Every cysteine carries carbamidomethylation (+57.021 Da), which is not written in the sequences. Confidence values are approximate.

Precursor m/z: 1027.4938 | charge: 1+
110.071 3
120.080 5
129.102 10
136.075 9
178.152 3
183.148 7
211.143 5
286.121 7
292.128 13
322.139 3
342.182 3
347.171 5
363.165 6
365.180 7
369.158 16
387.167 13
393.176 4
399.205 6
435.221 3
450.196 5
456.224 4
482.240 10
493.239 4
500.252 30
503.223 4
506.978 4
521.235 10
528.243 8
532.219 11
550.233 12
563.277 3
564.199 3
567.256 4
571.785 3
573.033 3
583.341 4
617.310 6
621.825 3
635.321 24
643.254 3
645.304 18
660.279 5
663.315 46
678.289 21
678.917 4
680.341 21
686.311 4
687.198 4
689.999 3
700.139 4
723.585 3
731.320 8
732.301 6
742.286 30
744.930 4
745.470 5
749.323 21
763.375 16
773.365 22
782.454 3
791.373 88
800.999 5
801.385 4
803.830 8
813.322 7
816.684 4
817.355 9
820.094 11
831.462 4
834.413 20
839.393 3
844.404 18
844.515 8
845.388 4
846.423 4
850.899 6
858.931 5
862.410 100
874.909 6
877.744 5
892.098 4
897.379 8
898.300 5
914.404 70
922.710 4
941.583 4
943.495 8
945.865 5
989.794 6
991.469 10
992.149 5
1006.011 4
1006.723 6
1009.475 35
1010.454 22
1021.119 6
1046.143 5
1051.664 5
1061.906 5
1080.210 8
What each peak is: 365.180 y(3); 528.243 y(4); 686.311 y(6); 817.355 y(7); 914.404 y(8); 211.143 b(2); 342.182 b(3); 399.205 b(4); 500.252 b(5); 663.315 b(6); 791.373 b(7); 862.410 b(8); 347.171 y(3)-18; 897.379 y(8)-17; 482.240 b(5)-18; 645.304 b(6)-18; 773.365 b(7)-18; 844.404 b(8)-18; 845.388 b(8)-17; 183.148 a(2); 635.321 a(6); 763.375 a(7); 834.413 a(8); 1009.475 prec-18; 1010.454 prec-17; 286.121 int(PMG); 292.128 int(YQ); 322.139 int(GTY); 363.165 int(YQA); 387.167 int(PMGT); 393.176 int(TYQ); 450.196 int(GTYQ); 550.233 int(PMGTY); 678.289 int(PMGTYQ); 120.080 imm F; 136.075 imm Y
Ranking: {"LPMGTYQAF": "99%"}
Formula: C48H70N10O13S | Monoisotopic mass: 1026.4845 Da | Precursor error: +2.0 ppm | Protein match: IST1 homolog (IST1, P53990) | Neutral mass: 1026.487 Da

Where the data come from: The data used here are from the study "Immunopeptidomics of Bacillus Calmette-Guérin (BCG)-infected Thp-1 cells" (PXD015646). Sample conditions: organism: Homo sapiens infected with Mycobacterium bovis BCG; strain: THP-1; material: macrophage-like cells (PMA-differentiated); treatment: infection with BCG-GFP; extract: HLA class I-bound peptides (W6/32 immunoprecipitation); fraction: pooled even HPLC fractions. Peptides analyzed as is, no protease digest. Note that the instrument was Orbitrap Fusion Lumos.